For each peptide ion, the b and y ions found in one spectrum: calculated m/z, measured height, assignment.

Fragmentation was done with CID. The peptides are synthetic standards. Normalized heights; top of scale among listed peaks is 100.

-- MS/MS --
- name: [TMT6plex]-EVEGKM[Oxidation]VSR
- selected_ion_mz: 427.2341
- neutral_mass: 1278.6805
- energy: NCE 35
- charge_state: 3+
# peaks
mass: 175.119; relInt: 14; label: y1
mass: 254.631; relInt: 7; label: y4++
mass: 262.151; relInt: 21; label: y2
mass: 318.679; relInt: 4; label: y5++
mass: 347.189; relInt: 100; label: y6++
mass: 359.213; relInt: 11; label: b1
mass: 361.219; relInt: 32; label: y3
mass: 386.724; relInt: 7; label: b5++
mass: 411.711; relInt: 11; label: y7++
mass: 458.281; relInt: 11; label: b2
mass: 461.245; relInt: 7; label: y8++
mass: 508.255; relInt: 46; label: y4
mass: 509.776; relInt: 14; label: b7++
mass: 553.292; relInt: 32; label: b8++
mass: 587.324; relInt: 79; label: b3
mass: 644.345; relInt: 18; label: b4
mass: 772.440; relInt: 11; label: b5

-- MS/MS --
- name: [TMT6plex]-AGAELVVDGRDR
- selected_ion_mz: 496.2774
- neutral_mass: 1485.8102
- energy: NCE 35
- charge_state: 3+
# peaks
mass: 175.119; relInt: 14; label: y1
mass: 252.138; relInt: 59; label: y4++
mass: 290.146; relInt: 4; label: y2
mass: 301.207; relInt: 2; label: b1
mass: 309.651; relInt: 3; label: y5++
mass: 359.186; relInt: 5; label: y6++
mass: 408.720; relInt: 9; label: y7++
mass: 429.266; relInt: 8; label: b3
mass: 446.247; relInt: 5; label: y3
mass: 465.262; relInt: 18; label: y8++
mass: 503.268; relInt: 1; label: y4
mass: 558.308; relInt: 34; label: b4
mass: 565.302; relInt: 4; label: y10++
mass: 599.343; relInt: 7; label: b10++
mass: 618.295; relInt: 4; label: y5
mass: 656.857; relInt: 100; label: b11++
mass: 671.393; relInt: 40; label: b5
mass: 717.364; relInt: 2; label: y6
mass: 770.461; relInt: 14; label: b6
mass: 869.529; relInt: 2; label: b7
mass: 984.556; relInt: 24; label: b8

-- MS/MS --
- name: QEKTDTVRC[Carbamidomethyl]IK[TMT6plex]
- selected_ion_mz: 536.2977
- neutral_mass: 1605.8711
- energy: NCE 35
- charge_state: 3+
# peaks
mass: 244.129; relInt: 1; label: b4++
mass: 245.184; relInt: 1; label: y2++
mass: 301.643; relInt: 4; label: b5++
mass: 352.167; relInt: 5; label: b6++
mass: 376.276; relInt: 89; label: y1
mass: 386.203; relInt: 9; label: b3
mass: 401.701; relInt: 7; label: b7++
mass: 403.249; relInt: 2; label: y4++
mass: 452.784; relInt: 2; label: y5++
mass: 479.751; relInt: 2; label: b8++
mass: 487.251; relInt: 12; label: b4
mass: 489.360; relInt: 100; label: y2
mass: 503.307; relInt: 16; label: y6++
mass: 559.767; relInt: 30; label: b9++
mass: 560.821; relInt: 3; label: y7++
mass: 602.278; relInt: 37; label: b5
mass: 616.309; relInt: 50; label: b10++

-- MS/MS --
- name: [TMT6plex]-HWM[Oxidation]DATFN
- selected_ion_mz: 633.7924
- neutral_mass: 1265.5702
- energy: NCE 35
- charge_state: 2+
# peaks
mass: 280.129; relInt: 19; label: y2
mass: 367.229; relInt: 8; label: b1
mass: 381.177; relInt: 14; label: y3
mass: 408.189; relInt: 5; label: b4++
mass: 443.708; relInt: 27; label: b5++
mass: 452.214; relInt: 5; label: y4
mass: 494.231; relInt: 100; label: b6++
mass: 567.241; relInt: 62; label: y5
mass: 700.344; relInt: 11; label: b3
mass: 714.276; relInt: 3; label: y6
mass: 815.371; relInt: 14; label: b4
mass: 886.408; relInt: 41; label: b5
mass: 900.356; relInt: 5; label: y7
mass: 987.456; relInt: 49; label: b6
mass: 1134.524; relInt: 5; label: b7

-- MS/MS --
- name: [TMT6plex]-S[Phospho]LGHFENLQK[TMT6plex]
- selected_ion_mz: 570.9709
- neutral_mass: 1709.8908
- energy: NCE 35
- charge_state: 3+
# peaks
mass: 309.213; relInt: 2; label: y3++
mass: 352.670; relInt: 26; label: b4++
mass: 366.234; relInt: 1; label: y4++
mass: 376.276; relInt: 46; label: y1
mass: 397.169; relInt: 4; label: b1
mass: 426.204; relInt: 18; label: b5++
mass: 430.756; relInt: 2; label: y5++
mass: 490.726; relInt: 100; label: b6++
mass: 504.334; relInt: 78; label: y2
mass: 510.253; relInt: 6; label: b2
mass: 547.747; relInt: 87; label: b7++
mass: 601.330; relInt: 2; label: y8++
mass: 604.289; relInt: 66; label: b8++
mass: 617.418; relInt: 23; label: y3
mass: 657.872; relInt: 7; label: y9++
mass: 668.318; relInt: 30; label: b9++
mass: 704.333; relInt: 20; label: b4
mass: 731.461; relInt: 30; label: y4
mass: 851.401; relInt: 2; label: b5
mass: 860.504; relInt: 9; label: y5
mass: 980.444; relInt: 3; label: b6
mass: 1007.572; relInt: 3; label: y6

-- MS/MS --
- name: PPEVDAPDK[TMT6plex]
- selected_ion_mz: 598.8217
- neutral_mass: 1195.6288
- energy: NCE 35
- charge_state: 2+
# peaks
mass: 195.113; relInt: 3; label: b2
mass: 324.155; relInt: 15; label: b3
mass: 376.276; relInt: 63; label: y1
mass: 423.224; relInt: 22; label: b4
mass: 437.248; relInt: 1; label: y6++
mass: 491.303; relInt: 9; label: y2
mass: 501.769; relInt: 2; label: y7++
mass: 538.251; relInt: 73; label: b5
mass: 550.295; relInt: 51; label: y8++
mass: 588.355; relInt: 100; label: y3
mass: 609.288; relInt: 11; label: b6
mass: 659.393; relInt: 86; label: y4
mass: 774.419; relInt: 41; label: y5
mass: 821.368; relInt: 29; label: b8
mass: 873.488; relInt: 22; label: y6
mass: 1002.531; relInt: 8; label: y7
mass: 1099.583; relInt: 4; label: y8

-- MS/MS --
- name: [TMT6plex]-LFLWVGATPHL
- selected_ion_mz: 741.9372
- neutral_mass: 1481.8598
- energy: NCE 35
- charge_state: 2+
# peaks
mass: 269.161; relInt: 11; label: y2
mass: 269.653; relInt: 1; label: y5++
mass: 343.254; relInt: 6; label: b1
mass: 366.214; relInt: 41; label: y3
mass: 467.261; relInt: 3; label: y4
mass: 490.323; relInt: 7; label: b2
mass: 497.279; relInt: 3; label: y9++
mass: 538.298; relInt: 15; label: y5
mass: 570.814; relInt: 2; label: y10++
mass: 595.320; relInt: 11; label: y6
mass: 603.407; relInt: 15; label: b3
mass: 676.390; relInt: 67; label: b10++
mass: 694.388; relInt: 6; label: y7
mass: 789.486; relInt: 22; label: b4
mass: 880.468; relInt: 5; label: y8
mass: 888.555; relInt: 31; label: b5
mass: 945.576; relInt: 14; label: b6
mass: 993.552; relInt: 4; label: y9
mass: 1016.613; relInt: 31; label: b7
mass: 1117.661; relInt: 100; label: b8
mass: 1140.620; relInt: 6; label: y10
mass: 1214.714; relInt: 1; label: b9

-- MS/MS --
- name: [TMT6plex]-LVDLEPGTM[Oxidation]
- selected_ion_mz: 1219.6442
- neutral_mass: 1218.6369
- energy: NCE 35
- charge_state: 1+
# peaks
mass: 421.175; relInt: 3; label: y4
mass: 442.323; relInt: 3; label: b2
mass: 557.350; relInt: 29; label: b3
mass: 670.434; relInt: 14; label: b4
mass: 799.476; relInt: 100; label: b5
mass: 896.529; relInt: 2; label: b6
mass: 953.551; relInt: 3; label: b7
mass: 1054.598; relInt: 10; label: b8

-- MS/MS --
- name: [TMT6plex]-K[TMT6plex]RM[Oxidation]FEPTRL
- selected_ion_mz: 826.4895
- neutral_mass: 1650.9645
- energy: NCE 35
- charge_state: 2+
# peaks
mass: 288.203; relInt: 2; label: y2
mass: 486.303; relInt: 72; label: y4
mass: 583.841; relInt: 3; label: b5++
mass: 587.428; relInt: 4; label: b1
mass: 615.346; relInt: 3; label: y5
mass: 632.368; relInt: 1; label: b6++
mass: 682.892; relInt: 4; label: b7++
mass: 743.529; relInt: 12; label: b2
mass: 760.942; relInt: 100; label: b8++
mass: 762.414; relInt: 19; label: y6
mass: 909.450; relInt: 5; label: y7
mass: 1037.633; relInt: 4; label: b4
mass: 1166.676; relInt: 44; label: b5
mass: 1364.776; relInt: 2; label: b7

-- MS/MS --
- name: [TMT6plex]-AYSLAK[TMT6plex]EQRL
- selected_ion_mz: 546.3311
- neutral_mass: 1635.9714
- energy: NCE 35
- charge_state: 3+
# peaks
mass: 273.156; relInt: 1; label: y4++
mass: 301.207; relInt: 3; label: b1
mass: 416.262; relInt: 31; label: y3
mass: 464.271; relInt: 3; label: b2
mass: 487.303; relInt: 3; label: y6++
mass: 551.303; relInt: 4; label: b3
mass: 587.361; relInt: 3; label: y8++
mass: 611.366; relInt: 100; label: b7++
mass: 664.387; relInt: 5; label: b4
mass: 668.893; relInt: 9; label: y9++
mass: 675.395; relInt: 12; label: b8++
mass: 735.424; relInt: 3; label: b5
mass: 753.446; relInt: 1; label: b9++